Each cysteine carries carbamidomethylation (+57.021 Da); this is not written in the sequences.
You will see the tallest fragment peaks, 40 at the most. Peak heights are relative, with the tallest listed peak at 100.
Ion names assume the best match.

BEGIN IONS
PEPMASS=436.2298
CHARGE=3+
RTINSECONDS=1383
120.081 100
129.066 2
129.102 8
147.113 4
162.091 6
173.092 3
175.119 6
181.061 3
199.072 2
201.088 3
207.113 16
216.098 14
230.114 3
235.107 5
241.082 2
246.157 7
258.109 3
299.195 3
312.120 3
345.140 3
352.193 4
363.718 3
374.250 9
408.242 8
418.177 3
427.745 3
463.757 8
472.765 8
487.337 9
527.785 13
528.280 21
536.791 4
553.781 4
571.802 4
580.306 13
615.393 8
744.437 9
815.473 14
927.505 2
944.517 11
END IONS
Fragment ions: 175.119 -> y1 +R, 246.157 -> y2 +A, 374.250 -> y3 +K, 487.337 -> y4 +L, 615.393 -> y5 +Q, 744.437 -> y6 +E, 815.473 -> y7 +A, 408.242 -> y7(2+), 944.517 -> y8 +E, 472.765 -> y8(2+), 536.791 -> y9(2+) +Q, 580.306 -> y10(2+) +S, 235.107 -> b2 +FS, 363.718 -> y6-H2O(2+), 463.757 -> y8-H2O(2+), 527.785 -> y9-H2O(2+), 528.280 -> y9-NH3(2+), 207.113 -> a2, 173.092 -> int EA-CO, 201.088 -> int EA, 216.098 -> int SQ, 230.114 -> int QE-CO, 258.109 -> int QE, 345.140 -> int SQE, 120.081 -> F immonium
Matches:
1) FSQEAEQLKAR | firm
Precursor error: -0.1 ppm; Backbone bonds with an ion: 10 of 10

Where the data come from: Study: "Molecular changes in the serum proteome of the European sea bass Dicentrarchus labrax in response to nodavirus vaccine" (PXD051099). Species sampled: Dicentrarchus labrax. Sample conditions: material: blood serum. The proteins were cleaved with trypsin. What were the spectra measured on? Orbitrap Exploris 480.